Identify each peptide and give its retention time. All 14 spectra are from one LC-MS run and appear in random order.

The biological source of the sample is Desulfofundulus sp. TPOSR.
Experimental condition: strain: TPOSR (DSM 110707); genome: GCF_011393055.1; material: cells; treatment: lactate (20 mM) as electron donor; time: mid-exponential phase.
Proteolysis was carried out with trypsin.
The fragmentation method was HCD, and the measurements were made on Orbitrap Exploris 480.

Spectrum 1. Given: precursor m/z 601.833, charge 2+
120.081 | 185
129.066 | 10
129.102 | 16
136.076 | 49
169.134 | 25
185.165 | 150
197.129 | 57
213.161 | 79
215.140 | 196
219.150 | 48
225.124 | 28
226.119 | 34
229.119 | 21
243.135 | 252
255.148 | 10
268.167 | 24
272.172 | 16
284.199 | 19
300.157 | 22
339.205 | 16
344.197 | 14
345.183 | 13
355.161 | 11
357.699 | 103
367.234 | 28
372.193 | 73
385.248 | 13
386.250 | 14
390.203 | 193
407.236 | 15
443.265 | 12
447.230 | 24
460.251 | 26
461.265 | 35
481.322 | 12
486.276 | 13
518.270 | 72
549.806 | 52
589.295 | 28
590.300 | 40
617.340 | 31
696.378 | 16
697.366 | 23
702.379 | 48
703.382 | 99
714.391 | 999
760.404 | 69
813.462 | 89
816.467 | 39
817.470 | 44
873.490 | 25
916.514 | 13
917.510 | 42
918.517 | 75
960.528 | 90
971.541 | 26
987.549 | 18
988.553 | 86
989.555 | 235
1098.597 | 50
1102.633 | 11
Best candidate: ELFVPVASAGGR [99%]
Ions assigned:
mz,ion
714.391,y8
243.135,b2
215.140,a2
390.203,b3
120.081,Imm-F
357.699,y8^2+
960.528,y10
813.462,y9
372.193,b3-H2O
518.270,y6
197.129,int(VP)
617.340,y7
225.124,b2-H2O
367.234,int(VPVA)
169.134,int(VP-CO)
447.230,y5
268.167,int(PVA)
697.366,y8-NH3
696.378,y8-H2O
407.236,y9^2+
344.197,int(FVP)
443.265,int(FVPV)
129.066,int(AG)
Likely also present: VIATILESTPR (2+), giving b2 213.161, y2 272.172, b3 284.199, b4 385.248, y4 460.251, y5 589.295, y6 702.379, y8 916.514, y9 987.549
RT (min): 27.0

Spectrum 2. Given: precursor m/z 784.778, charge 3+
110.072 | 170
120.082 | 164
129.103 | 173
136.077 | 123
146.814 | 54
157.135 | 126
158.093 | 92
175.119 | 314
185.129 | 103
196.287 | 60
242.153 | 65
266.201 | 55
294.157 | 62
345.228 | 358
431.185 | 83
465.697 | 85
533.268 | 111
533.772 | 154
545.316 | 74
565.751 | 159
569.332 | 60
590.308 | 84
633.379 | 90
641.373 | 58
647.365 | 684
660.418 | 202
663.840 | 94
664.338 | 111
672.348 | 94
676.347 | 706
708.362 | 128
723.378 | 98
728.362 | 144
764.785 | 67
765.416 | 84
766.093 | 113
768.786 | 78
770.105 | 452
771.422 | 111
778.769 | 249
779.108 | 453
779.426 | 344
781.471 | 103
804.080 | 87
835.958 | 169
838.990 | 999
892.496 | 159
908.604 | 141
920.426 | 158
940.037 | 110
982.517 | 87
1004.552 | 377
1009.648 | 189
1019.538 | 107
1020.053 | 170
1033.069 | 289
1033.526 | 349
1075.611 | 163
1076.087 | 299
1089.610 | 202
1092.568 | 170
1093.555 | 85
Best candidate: ALIDRLLLTPGRIEDMAEGLR [99%]
Ions assigned:
mz,ion
838.990,b15^2+
676.347,y6
779.108,precursor-NH3^3+
1004.552,b18^2+
345.228,y3
1033.526,y9
779.426,y14^2+
175.119,y1
1076.087,y19-NH3^2+
1033.069,b19^2+
778.769,precursor-H2O^3+
1089.610,b20^2+
660.418,b12^2+
1009.648,b9
835.958,y15^2+
1075.611,y19-H2O^2+
892.496,y16^2+
920.426,y8
908.604,b8
157.135,a2
664.338,y12-NH3^2+ isotope
940.037,b17^2+
1019.538,y18-NH3^2+
185.129,b2
781.471,b14^2+
663.840,y12-NH3^2+
672.348,y12^2+
158.093,y1-NH3
545.316,y5
569.332,b5
RT (min): 44.4

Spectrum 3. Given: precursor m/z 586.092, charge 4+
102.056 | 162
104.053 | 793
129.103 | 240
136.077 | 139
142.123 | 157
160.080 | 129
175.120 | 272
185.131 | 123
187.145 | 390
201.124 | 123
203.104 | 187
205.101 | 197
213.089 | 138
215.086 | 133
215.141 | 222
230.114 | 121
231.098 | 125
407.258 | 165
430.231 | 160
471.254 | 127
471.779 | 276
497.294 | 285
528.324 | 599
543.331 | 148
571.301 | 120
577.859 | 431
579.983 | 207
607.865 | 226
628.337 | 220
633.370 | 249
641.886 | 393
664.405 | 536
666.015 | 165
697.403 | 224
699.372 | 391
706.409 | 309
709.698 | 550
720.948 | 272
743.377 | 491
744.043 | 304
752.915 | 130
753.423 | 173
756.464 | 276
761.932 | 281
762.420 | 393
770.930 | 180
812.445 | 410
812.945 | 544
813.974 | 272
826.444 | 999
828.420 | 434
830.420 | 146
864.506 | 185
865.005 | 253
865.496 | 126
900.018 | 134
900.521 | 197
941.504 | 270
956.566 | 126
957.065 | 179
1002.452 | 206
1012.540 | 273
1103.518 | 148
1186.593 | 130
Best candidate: ISTQLATDALLEQAIKEIKQK [99%]
Ions assigned:
mz,ion
664.405,y11^2+
756.464,y13^2+
720.948,y12^2+
813.974,y14^2+
865.005,y15^2+ isotope
129.103,y1-H2O
607.865,y10^2+
900.521,y16^2+ isotope
864.506,y15^2+
957.065,y17^2+ isotope
102.056,Imm-E
430.231,b4
543.331,y9^2+
830.420,b8
900.018,y16^2+
956.566,y17^2+
201.124,b2
RT (min): 41.5

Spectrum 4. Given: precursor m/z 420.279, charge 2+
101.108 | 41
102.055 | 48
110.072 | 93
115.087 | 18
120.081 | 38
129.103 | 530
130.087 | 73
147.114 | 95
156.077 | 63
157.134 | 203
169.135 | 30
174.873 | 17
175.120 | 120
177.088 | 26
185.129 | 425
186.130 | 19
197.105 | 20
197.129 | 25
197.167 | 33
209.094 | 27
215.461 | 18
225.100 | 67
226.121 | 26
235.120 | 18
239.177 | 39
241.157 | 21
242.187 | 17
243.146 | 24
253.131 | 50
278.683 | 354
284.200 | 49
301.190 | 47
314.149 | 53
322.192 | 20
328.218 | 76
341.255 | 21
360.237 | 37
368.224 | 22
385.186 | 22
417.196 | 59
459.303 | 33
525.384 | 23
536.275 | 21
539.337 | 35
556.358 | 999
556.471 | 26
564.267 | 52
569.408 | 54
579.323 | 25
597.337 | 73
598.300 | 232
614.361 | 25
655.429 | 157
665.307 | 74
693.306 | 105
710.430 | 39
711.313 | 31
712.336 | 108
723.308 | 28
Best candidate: ALVPVGKR [99%]
Ions assigned:
mz,ion
556.358,y5
185.129,b2
278.683,y5^2+
157.134,a2
655.429,y6
175.120,y1
328.218,y6^2+
284.200,b3
101.108,Imm-K
360.237,y3
539.337,y5-NH3
459.303,y4
169.135,int(VP-CO)
197.129,int(VP)
186.130,b2 isotope
RT (min): 11.5

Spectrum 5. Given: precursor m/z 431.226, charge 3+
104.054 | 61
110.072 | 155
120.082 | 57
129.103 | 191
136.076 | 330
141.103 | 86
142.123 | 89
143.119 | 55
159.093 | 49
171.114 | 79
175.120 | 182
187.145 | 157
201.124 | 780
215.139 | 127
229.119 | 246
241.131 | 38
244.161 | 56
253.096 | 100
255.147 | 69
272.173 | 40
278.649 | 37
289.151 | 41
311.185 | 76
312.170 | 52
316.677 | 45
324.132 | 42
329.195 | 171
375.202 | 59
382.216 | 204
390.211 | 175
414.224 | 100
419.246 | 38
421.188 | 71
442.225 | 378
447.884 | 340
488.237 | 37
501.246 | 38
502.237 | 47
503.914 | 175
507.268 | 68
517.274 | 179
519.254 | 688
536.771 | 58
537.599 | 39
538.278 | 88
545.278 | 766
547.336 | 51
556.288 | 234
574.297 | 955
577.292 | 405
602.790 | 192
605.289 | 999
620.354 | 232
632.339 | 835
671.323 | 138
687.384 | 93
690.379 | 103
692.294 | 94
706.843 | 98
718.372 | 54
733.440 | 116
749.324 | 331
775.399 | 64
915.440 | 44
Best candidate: RPGMYIGSTGPR [99%]
Ions assigned:
mz,ion
605.289,b5
574.297,y6
577.292,a5
442.225,b4
136.076,Imm-Y
556.288,y6-H2O
175.120,y1
517.274,y5
329.195,y3
690.379,a6
687.384,y7
311.185,b3
255.147,y2-NH3
775.399,b7
104.054,Imm-M
718.372,b6
312.170,y3-NH3
502.237,b10-NH3^2+
272.173,y2
278.649,y6-H2O^2+
RT (min): 15.0

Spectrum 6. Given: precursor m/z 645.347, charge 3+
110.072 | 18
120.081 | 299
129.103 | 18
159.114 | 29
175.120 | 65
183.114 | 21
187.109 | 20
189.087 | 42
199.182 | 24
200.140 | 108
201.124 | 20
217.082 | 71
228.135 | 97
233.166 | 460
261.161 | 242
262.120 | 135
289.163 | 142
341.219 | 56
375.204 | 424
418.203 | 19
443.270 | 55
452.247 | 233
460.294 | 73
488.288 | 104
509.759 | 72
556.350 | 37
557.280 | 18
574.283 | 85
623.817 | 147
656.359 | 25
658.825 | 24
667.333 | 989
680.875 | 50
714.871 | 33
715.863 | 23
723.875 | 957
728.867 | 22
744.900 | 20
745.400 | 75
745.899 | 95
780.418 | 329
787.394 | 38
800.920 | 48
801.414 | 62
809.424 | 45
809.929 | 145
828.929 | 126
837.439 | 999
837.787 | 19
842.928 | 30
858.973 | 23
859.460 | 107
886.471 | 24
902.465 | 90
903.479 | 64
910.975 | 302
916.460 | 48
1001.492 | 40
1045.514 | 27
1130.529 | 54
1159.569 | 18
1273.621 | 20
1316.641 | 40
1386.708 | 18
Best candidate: IFNLISVEDVMVRENR [99%]
Ions assigned:
mz,ion
837.439,y14^2+
667.333,y11^2+
723.875,y12^2+
233.166,a2
375.204,b3
780.418,y13^2+
910.975,y15^2+
120.081,Imm-F
261.161,b2
452.247,y7^2+
623.817,y10^2+
289.163,y2
262.120,int(FN)
828.929,y14-NH3^2+
200.140,int(NL-CO)
488.288,b4
228.135,int(NL)
902.465,y15-NH3^2+
574.283,y9^2+
460.294,a4
509.759,y8^2+
175.120,y1
903.479,y7
341.219,int(NLI)
1130.529,y9-NH3
1001.492,y8-NH3
1316.641,y11-NH3
787.394,y6-NH3
714.871,y12-H2O^2+
159.114,int(SV-CO)
658.825,y11-NH3^2+
183.114,int(IS-H2O)
201.124,int(IS)
187.109,int(SV)
418.203,y3
557.280,y4-NH3
RT (min): 41.3

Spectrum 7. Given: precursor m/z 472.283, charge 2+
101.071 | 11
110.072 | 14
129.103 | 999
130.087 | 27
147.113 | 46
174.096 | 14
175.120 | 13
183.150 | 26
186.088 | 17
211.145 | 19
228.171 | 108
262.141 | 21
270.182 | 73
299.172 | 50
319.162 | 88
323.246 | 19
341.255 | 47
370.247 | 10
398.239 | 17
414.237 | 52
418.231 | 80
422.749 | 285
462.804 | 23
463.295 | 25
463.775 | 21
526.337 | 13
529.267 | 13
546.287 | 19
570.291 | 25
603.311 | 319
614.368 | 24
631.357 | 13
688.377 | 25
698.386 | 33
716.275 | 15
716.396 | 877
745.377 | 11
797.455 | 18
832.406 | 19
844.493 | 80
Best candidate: VKLGQVGDK [99%]
Ions assigned:
mz,ion
129.103,y1-H2O
716.396,y7
603.311,y6
422.749,y8^2+
228.171,b2
319.162,y3
418.231,y4
844.493,y8
414.237,y8-NH3^2+
299.172,int(LGQ)
341.255,b3
147.113,y1
698.386,y7-H2O
130.087,y1-NH3
463.775,precursor-NH3^2+
262.141,y2
211.145,b2-NH3
323.246,b3-H2O
546.287,y5
797.455,b8
186.088,int(GQ)
398.239,int(LGQV)
526.337,b5
529.267,y5-NH3
101.071,Imm-Q
RT (min): 10.7

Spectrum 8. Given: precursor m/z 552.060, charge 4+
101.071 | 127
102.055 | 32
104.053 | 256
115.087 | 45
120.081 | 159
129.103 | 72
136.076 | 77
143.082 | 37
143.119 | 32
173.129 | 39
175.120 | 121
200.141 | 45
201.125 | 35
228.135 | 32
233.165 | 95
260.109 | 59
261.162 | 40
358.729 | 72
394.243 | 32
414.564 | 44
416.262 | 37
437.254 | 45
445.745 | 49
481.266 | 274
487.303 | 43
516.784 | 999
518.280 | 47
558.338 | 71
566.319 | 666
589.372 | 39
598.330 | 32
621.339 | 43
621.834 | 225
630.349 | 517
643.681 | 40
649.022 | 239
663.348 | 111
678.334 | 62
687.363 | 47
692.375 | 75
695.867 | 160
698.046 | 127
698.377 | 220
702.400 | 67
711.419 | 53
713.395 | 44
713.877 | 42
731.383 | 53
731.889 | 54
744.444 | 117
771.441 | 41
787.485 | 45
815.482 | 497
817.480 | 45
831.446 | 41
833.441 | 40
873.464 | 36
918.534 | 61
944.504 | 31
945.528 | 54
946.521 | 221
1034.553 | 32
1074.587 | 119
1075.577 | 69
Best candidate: LFVRDIAMQVAAARPEYVR [99%]
Ions assigned:
mz,ion
516.784,y9^2+
566.319,y10^2+
630.349,y11^2+
815.482,b7
481.266,y8^2+
104.053,Imm-M
649.022,y17^3+
621.834,y11-NH3^2+
946.521,b8
698.377,y18^3+ isotope
695.867,y12^2+
120.081,Imm-F
698.046,y18^3+
101.071,Imm-Q
175.120,y1
1074.587,b9
744.444,b6
663.348,y5
233.165,a2
136.076,Imm-Y
260.109,int(MQ)
731.889,y13^2+ isotope
731.383,y13^2+
445.745,y7^2+
687.363,y12-NH3^2+
200.141,int(QV-CO)
437.254,y3
115.087,int(AA-CO)
787.485,a7
621.339,y11-H2O^2+
261.162,b2
143.082,int(AA)
873.464,y7-NH3
228.135,int(QV)
102.055,Imm-E
944.504,y8-NH3
RT (min): 33.9

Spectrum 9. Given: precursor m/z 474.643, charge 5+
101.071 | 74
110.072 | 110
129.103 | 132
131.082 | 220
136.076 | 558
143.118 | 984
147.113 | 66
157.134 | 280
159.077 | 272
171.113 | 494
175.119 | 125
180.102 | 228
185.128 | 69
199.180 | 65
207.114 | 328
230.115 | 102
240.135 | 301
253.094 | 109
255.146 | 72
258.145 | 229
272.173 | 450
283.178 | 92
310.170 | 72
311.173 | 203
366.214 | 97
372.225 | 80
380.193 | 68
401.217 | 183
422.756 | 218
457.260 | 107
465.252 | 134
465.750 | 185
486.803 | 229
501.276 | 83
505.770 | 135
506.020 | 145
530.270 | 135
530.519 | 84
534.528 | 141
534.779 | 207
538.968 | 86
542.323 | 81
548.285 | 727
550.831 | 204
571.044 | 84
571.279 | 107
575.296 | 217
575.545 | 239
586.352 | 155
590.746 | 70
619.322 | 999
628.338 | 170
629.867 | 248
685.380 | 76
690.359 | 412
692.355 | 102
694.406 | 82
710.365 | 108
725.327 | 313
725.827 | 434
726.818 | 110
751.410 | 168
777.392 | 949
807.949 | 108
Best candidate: AYDHHMLDQSAQKIVETARR [99%]
Ions assigned:
mz,ion
136.076,Imm-Y
207.114,a2
629.867,y11^2+
486.803,y8^2+
422.756,y7^2+
550.831,y9^2+
628.338,y16^3+
751.410,y13^2+
586.352,y10^2+
175.119,y1
110.072,Imm-H
807.949,y14^2+
366.214,y6^2+
538.968,y14^3+
501.276,y13^3+
542.323,y9-NH3^2+
685.380,y12-NH3^2+
101.071,Imm-Q
590.746,b10-H2O^2+
RT (min): 22.0

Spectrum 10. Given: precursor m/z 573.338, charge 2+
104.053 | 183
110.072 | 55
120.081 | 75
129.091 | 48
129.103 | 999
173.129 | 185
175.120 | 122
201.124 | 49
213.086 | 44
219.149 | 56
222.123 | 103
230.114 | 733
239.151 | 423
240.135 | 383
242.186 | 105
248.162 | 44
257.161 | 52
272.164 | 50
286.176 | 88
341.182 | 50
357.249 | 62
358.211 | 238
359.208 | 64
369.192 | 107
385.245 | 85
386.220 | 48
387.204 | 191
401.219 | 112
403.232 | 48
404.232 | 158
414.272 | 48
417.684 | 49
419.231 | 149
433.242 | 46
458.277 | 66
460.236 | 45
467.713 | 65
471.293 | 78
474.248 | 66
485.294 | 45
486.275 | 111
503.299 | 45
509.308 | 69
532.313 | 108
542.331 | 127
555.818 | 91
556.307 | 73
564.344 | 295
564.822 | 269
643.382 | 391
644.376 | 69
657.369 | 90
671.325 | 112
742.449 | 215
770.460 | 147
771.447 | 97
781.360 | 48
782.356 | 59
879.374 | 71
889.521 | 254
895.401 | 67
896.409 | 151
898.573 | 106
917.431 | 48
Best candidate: QKFVTAIKPN [99%]
Ions assigned:
mz,ion
230.114,y2
239.151,b2-H2O
643.382,y6
240.135,b2-NH3
564.822,precursor-NH3^2+
889.521,y8
358.211,y3
742.449,y7
387.204,b3-NH3
173.129,int(VT-CO)
404.232,b3
419.231,int(FVTA)
770.460,b7-H2O
542.331,y5
486.275,b4-NH3
242.186,int(IK)
771.447,b7-NH3
657.369,b6-H2O
286.176,int(TAI)
385.245,int(VTAI)
471.293,y4
120.081,Imm-F
509.308,y9^2+
257.161,b2
272.164,int(VTA)
341.182,y3-NH3
201.124,int(VT)
414.272,int(TAIK)
386.220,b3-H2O
503.299,b4
485.294,b4-H2O
213.086,y2-NH3
RT (min): 14.8

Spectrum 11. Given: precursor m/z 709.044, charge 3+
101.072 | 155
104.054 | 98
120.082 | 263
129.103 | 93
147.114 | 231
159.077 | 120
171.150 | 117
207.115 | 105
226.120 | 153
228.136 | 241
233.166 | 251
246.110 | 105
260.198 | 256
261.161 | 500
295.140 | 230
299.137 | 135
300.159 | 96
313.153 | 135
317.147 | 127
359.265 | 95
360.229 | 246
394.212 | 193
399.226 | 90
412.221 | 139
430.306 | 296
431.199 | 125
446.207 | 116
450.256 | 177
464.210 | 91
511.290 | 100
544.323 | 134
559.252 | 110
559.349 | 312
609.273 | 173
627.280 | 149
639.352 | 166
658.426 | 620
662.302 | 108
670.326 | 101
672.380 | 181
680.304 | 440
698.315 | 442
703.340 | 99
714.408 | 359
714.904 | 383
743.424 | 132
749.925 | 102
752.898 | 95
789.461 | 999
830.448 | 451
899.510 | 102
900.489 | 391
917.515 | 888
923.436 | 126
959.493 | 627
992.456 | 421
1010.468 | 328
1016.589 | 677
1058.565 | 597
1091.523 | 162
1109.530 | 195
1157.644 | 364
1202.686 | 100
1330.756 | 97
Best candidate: TGSAFYAPGASVVQMVEAVLK [99%]
Ions assigned:
mz,ion
789.461,y7
917.515,y8
1016.589,y9
658.426,y6
698.315,b7
680.304,b7-H2O
992.456,b11-H2O
900.489,y8-NH3
714.904,y14^2+ isotope
714.408,y14^2+
1010.468,b11
559.349,y5
430.306,y4
120.082,Imm-F
260.198,y2
228.136,int(VQ)
147.114,y1
1109.530,b12
450.256,y8-H2O^2+
609.273,b6-H2O
1091.523,b12-H2O
101.072,Imm-Q
226.120,int(APG)
627.280,b6
412.221,int(PGASV)
299.137,b4-H2O
313.153,int(PGAS)
317.147,b4
923.436,b10
431.199,int(MVEA)
159.077,b2
446.207,b5-H2O
246.110,b3
899.510,y8-H2O
749.925,y15^2+
670.326,a7
511.290,int(PGASVV)
1202.686,y11
104.054,Imm-M
1330.756,y13
300.159,int(VEA)
359.265,y3
129.103,y1-H2O
464.210,b5
399.226,int(VEAV)
RT (min): 56.4

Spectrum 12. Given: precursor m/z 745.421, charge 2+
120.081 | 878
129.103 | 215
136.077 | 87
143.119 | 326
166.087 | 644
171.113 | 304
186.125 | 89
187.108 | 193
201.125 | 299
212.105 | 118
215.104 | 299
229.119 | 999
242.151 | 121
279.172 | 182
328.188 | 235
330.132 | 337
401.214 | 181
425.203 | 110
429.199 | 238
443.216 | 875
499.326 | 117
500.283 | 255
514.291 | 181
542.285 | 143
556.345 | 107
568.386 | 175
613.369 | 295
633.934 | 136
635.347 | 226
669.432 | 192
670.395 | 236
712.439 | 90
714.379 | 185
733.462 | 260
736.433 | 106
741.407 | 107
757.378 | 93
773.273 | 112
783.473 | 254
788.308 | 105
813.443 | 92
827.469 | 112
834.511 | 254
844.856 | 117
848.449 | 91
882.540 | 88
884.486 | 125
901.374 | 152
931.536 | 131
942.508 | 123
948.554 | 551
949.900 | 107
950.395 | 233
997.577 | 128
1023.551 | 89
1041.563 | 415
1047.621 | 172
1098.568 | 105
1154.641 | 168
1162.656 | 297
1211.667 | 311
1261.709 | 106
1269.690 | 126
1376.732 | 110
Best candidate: IDVDVNTGKVIGLF [99%]
Ions assigned:
mz,ion
229.119,b2
120.081,Imm-F
443.216,b4
166.087,y1
948.554,y9
1041.563,b10
330.132,int(DVD)
143.119,int(IG-CO)
1211.667,b12
171.113,int(IG)
201.125,a2
215.104,int(DV)
1162.656,y11
733.462,y7
834.511,y8
429.199,int(DVDV)
328.188,b3
187.108,int(DV-CO)
279.172,y2
401.214,int(NTGK)
514.291,a5
1047.621,y10
1154.641,b11
542.285,b5
931.536,y9-NH3
425.203,b4-H2O
1261.709,y12
757.378,b7
186.125,int(GK)
1023.551,b10-H2O
RT (min): 40.5

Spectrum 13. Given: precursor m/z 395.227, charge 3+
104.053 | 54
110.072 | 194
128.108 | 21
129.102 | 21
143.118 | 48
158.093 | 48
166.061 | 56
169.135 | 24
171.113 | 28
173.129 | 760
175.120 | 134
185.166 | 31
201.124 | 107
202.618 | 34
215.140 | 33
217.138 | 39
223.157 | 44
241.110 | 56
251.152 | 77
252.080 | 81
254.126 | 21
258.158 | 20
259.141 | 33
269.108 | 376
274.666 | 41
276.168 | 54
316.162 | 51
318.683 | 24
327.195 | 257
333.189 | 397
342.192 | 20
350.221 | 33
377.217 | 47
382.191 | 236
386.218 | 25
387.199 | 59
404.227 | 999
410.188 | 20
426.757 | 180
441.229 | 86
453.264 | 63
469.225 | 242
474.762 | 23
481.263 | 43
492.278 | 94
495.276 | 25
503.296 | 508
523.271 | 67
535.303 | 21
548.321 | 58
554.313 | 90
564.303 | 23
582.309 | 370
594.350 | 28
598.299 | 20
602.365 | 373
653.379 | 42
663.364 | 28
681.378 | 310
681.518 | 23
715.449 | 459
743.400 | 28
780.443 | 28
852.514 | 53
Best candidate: SLMHLVVAGTR [99%]
Ions assigned:
mz,ion
404.227,y4
173.129,a2
503.296,y5
715.449,y7
333.189,y3
269.108,int(MH)
602.365,y6
582.309,b5
681.378,b6
469.225,b4
382.191,int(LMH)
110.072,Imm-H
426.757,y8^2+
175.120,y1
201.124,b2
492.278,y9^2+
554.313,a5
441.229,a4
251.152,int(HL)
387.199,y4-NH3
104.053,Imm-M
276.168,y2
852.514,y8
316.162,y3-NH3
143.118,int(VA-CO)
158.093,y1-NH3
223.157,int(HL-CO)
481.263,int(MHLV)
653.379,a6
202.618,y4^2+
259.141,y2-NH3
350.221,int(HLV)
171.113,int(VA)
663.364,b6-H2O
780.443,b7
495.276,int(LMHL)
386.218,y4-H2O
564.303,b5-H2O
258.158,y2-H2O
RT (min): 24.1

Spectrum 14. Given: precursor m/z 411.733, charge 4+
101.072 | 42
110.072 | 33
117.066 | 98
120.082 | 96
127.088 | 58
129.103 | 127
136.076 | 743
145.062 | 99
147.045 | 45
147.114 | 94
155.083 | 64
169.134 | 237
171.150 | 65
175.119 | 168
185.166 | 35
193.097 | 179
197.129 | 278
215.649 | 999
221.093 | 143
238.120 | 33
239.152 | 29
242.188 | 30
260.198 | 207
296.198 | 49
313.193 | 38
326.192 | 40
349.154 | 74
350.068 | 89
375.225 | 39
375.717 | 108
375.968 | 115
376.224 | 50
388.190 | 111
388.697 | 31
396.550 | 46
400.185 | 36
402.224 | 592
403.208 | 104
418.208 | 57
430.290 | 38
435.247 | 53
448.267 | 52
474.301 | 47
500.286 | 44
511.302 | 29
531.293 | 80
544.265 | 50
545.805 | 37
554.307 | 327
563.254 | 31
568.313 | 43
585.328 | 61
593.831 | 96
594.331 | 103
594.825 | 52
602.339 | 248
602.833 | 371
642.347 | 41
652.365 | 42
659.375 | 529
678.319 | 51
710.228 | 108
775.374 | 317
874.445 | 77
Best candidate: SGPVVPPDRPPDVRR [99%]
Ions assigned:
mz,ion
215.649,y3^2+
402.224,y10^3+
602.833,y10^2+
554.307,y9^2+
175.119,y1
375.968,y13^4+ isotope
375.717,y13^4+
594.331,y10-H2O^2+ isotope
145.062,b2
117.066,a2
593.831,y10-H2O^2+
435.247,y11^3+
448.267,y7^2+
678.319,int(PDRPPD)
296.198,int(PVV)
652.365,y11^2+
430.290,y3
RT (min): 14.3